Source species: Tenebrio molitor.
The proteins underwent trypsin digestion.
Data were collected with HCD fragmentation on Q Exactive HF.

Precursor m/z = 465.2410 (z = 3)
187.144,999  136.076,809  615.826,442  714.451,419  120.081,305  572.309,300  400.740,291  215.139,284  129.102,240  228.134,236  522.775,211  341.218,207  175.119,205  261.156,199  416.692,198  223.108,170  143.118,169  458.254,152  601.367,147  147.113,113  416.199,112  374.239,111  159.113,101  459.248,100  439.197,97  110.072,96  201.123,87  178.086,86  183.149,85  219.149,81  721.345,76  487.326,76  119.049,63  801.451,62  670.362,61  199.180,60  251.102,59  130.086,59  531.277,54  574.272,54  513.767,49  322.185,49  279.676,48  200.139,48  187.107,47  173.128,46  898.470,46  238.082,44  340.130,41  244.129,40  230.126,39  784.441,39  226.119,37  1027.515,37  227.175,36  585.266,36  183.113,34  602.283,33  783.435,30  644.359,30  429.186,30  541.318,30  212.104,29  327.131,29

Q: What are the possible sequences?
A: YSVEDIENLRR
Est. probability: 99%

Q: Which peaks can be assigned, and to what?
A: 136.08 imm(Y), 175.12 y1, 223.11 a2, 251.10 b2, 279.68 y4++, 400.74 y6++, 458.25 y7++, 513.77 y8-H2O++, 522.78 y8++, 541.32 y4-NH3, 572.31 y9++, 615.83 y10++, 670.36 y5-NH3, 898.47 y7-NH3, 1027.52 y8-NH3

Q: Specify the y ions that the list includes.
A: y1, y4, y6, y7, y8, y9 and y10.